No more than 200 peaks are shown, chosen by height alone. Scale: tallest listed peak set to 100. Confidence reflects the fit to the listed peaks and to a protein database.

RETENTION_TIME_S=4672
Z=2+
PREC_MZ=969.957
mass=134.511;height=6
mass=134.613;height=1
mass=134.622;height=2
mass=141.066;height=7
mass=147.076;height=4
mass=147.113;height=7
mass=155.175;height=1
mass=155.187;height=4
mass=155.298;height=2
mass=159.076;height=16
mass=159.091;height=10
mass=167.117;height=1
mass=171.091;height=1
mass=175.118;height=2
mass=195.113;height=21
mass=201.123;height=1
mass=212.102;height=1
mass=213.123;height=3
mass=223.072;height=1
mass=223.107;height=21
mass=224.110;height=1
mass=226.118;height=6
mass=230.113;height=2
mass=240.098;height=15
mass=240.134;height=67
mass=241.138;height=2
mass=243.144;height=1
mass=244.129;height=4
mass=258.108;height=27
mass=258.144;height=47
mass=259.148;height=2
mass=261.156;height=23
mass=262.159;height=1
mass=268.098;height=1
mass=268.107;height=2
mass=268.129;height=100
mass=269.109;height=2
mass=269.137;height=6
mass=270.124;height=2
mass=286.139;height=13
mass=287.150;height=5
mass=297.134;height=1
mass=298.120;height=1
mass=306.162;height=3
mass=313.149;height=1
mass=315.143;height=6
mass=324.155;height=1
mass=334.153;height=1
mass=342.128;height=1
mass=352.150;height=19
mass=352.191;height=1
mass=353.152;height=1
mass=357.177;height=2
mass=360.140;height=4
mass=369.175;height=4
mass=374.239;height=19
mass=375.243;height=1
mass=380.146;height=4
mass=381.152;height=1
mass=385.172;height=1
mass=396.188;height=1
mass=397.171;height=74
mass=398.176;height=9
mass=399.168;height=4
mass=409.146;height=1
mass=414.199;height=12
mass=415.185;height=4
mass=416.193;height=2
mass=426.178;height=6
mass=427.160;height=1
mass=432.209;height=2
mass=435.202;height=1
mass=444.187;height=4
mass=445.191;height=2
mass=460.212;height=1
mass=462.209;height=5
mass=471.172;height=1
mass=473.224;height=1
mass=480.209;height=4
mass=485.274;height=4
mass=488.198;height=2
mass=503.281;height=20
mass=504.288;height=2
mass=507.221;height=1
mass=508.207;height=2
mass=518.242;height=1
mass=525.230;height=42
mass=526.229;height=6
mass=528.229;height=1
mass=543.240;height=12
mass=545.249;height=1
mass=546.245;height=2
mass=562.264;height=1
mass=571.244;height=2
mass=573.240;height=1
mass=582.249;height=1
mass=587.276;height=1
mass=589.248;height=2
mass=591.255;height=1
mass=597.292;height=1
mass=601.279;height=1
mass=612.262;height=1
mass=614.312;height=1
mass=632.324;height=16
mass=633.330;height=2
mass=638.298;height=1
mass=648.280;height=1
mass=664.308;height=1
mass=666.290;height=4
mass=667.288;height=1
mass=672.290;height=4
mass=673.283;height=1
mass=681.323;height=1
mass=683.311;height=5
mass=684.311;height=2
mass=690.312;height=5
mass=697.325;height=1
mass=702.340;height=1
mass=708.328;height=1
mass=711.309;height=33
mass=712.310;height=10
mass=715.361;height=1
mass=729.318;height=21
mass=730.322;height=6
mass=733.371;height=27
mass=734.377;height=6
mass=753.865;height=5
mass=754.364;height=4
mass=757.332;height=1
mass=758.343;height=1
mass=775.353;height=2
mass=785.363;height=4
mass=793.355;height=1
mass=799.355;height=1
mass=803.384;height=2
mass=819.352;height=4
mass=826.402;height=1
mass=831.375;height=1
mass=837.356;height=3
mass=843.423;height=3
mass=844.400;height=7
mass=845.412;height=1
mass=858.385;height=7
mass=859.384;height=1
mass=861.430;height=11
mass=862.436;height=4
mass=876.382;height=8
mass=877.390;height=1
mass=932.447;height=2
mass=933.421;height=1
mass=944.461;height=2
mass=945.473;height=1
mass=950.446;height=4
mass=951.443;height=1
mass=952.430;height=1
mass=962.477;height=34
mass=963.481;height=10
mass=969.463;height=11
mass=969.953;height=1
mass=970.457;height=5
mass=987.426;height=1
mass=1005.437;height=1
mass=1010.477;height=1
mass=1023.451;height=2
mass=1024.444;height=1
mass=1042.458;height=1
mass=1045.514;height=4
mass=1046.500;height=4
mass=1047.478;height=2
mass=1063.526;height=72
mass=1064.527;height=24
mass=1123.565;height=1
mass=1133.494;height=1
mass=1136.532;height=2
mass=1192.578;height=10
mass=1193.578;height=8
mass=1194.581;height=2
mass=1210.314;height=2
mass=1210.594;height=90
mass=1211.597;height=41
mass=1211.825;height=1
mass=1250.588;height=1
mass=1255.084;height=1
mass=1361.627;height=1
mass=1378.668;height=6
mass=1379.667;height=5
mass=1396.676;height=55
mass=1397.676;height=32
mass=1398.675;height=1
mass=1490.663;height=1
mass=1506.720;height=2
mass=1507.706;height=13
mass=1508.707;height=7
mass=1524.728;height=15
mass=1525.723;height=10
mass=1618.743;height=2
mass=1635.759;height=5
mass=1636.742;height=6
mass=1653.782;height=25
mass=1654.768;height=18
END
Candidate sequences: {"E(cam)VEQWFTTQTEELNK": "tentative", "(cam)-EVEQWFTTQTEELNK": "speculative"}
These differ only in where the modification sits.
Measured neutral mass: 1937.899 Da
Assigned peaks (best match):
147.113 y(1)
159.076 a(1)
159.091 imm W
212.102 TQ-H2O internal
230.113 TQ internal
240.098 EQ-H2O internal
243.144 y(2)-H2O
244.129 y(2)-NH3
258.108 EQ internal
258.144 a(2)
259.148 a(2) isotope
261.156 y(2)
262.159 y(2) isotope
268.129 b(2)-H2O
286.139 b(2)
287.150 QW-CO internal
306.162 WF-CO internal
315.143 QW internal
334.153 WF internal
342.128 TEE-H2O internal
357.177 VEQ internal
360.140 TEE internal
374.239 y(3)
375.243 y(3) isotope
397.171 b(3)-H2O
398.176 b(3)-H2O isotope
415.185 b(3)
426.178 EQW-H2O internal
432.209 TTQT internal
435.202 WFT internal
444.187 EQW internal
445.191 EQW internal isotope
473.224 y(8)-NH3(2+)
485.274 y(4)-H2O
488.198 QTEE internal
503.281 y(4)
504.288 y(4) isotope
525.230 b(4)-H2O
526.229 b(4)-H2O isotope
543.240 b(4)
591.255 EQWF internal
597.292 y(10)-NH3(2+)
614.312 y(5)-H2O
632.324 y(5)
633.330 y(5) isotope
711.309 b(5)-H2O
712.310 b(5)-H2O isotope
715.361 y(6)-H2O
729.318 b(5)
730.322 b(5) isotope
733.371 y(6)
734.377 y(6) isotope
753.865 y(12)-H2O(2+)
754.364 y(12)-H2O(2+) isotope
843.423 y(7)-H2O
844.400 y(7)-NH3
861.430 y(7)
862.436 y(7) isotope
876.382 b(6)
877.390 b(6) isotope
944.461 y(8)-H2O
962.477 y(8)
963.481 y(8) isotope
969.953 precursor(2+)
1045.514 y(9)-H2O
1046.500 y(9)-NH3
1063.526 y(9)
1064.527 y(9) isotope
1192.578 y(10)-H2O
1193.578 y(10)-H2O isotope
1194.581 y(10)-H2O 2nd isotope
1210.594 y(10)
1211.597 y(10) isotope
1378.668 y(11)-H2O
1379.667 y(11)-H2O isotope
1396.676 y(11)
1397.676 y(11) isotope
1398.675 y(11) 2nd isotope
1506.720 y(12)-H2O
1507.706 y(12)-NH3
1508.707 y(12)-NH3 isotope
1524.728 y(12)
1525.723 y(12) isotope
1635.759 y(13)-H2O
1636.742 y(13)-NH3
1653.782 y(13)

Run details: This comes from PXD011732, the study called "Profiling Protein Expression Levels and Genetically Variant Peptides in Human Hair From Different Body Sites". The specimen is from Homo sapiens. The sample was digested using trypsin. Data were collected with HCD fragmentation on Q Exactive.